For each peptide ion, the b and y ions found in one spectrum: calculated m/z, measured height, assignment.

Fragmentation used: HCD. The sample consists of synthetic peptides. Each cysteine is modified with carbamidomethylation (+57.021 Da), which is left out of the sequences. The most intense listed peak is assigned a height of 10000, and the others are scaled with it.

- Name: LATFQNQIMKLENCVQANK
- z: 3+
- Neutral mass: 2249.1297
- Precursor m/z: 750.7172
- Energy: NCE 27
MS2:
1033.5115[10000] <y17++>
845.4242[7583] <y14++>
909.4535[6245] <y15++>
185.1284[5410] <b2>
982.9877[4993] <y16++>
833.3934[3589] <y7>
1069.0300[3188] <y18++>
846.4158[3035] <b14++>
962.4360[2233] <y8>
602.3112[2203] <y10++>
667.8314[2202] <y11++>
261.1557[2006] <y2>
332.1928[1976] <y3>
286.1761[1921] <b3>
644.8577[1259] <b11++>
147.1128[1249] <y1>
788.4027[1077] <y13++>
719.3505[1053] <y6>
1075.5200[1053] <y9>
460.2514[973] <y4>
//

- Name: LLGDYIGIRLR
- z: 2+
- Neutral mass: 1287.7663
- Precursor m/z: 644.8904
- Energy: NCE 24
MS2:
445.7822[10000] <y7++>
175.1190[949] <y1>
531.8063[811] <y9++>
1114.6619[497] <b10>
227.1754[488] <b2>
1062.6055[413] <y9>
614.4097[410] <y5>
588.3484[404] <y10++>
399.2238[365] <b4>
562.2871[307] <b5>
675.3712[273] <b6>
288.2030[242] <y2>
1001.5778[190] <b9>
503.2956[190] <y8++>
727.4937[172] <y6>
890.5571[166] <y7>
364.2505[163] <y6++>
732.3926[132] <b7>
444.3041[107] <y3>
284.1969[87] <b3>
//

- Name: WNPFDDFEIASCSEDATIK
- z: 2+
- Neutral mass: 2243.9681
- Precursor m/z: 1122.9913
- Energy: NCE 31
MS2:
1081.4830[10000] <y10>
1010.4459[5845] <y9>
1194.5671[4536] <y11>
301.1295[3340] <b2>
972.9302[3098] <y17++>
1323.6096[2712] <y12>
432.2816[2190] <y4>
923.4139[1708] <y8>
361.2445[1431] <y3>
1470.6781[1429] <y13>
547.3086[1368] <y5>
763.3832[1124] <y7>
260.1969[898] <y2>
1585.7051[875] <y14>
147.1128[832] <y1>
1700.7319[640] <y15>
924.4038[585] <y16++>
1051.4155[456] <b8>
676.3512[406] <y6>
775.3046[194] <b6>
1164.4996[155] <b9>
1029.9517[136] <y18++>
398.1823[112] <b3>
//

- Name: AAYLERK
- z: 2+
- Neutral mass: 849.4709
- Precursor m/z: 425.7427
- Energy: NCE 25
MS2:
354.7056[10000] <y5++>
708.4039[8438] <y5>
545.3406[5356] <y4>
390.2242[4434] <y6++>
143.0815[3474] <b2>
303.2139[1650] <y2>
432.2565[1630] <y3>
306.1448[1285] <b3>
//

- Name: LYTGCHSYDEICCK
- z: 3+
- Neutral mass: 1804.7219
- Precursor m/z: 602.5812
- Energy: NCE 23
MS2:
765.2945[10000] <y12++>
846.8262[2007] <y13++>
277.1547[1241] <b2>
714.7707[941] <y11++>
467.1741[226] <y3>
709.3008[176] <y5>
824.3277[171] <y6>
378.2024[148] <b3>
580.2582[147] <y4>
686.2599[143] <y10++>
606.2446[139] <y9++>
1074.4231[96] <y8>
987.3911[88] <y7>
613.7428[72] <b10++>
307.1435[67] <y2>
549.2215[65] <b9++>
1226.4783[44] <b10>
147.1128[35] <y1>
491.7080[30] <b8++>
290.6327[26] <y4++>
1211.4819[24] <y9>
537.7151[22] <y8++>
366.6603[22] <b6++>
410.1763[19] <b7++>
412.6675[18] <y6++>
670.2848[17] <b11++>
732.3134[14] <b6>
494.1992[13] <y7++>
819.3454[12] <b7>
355.1540[12] <y5++>
//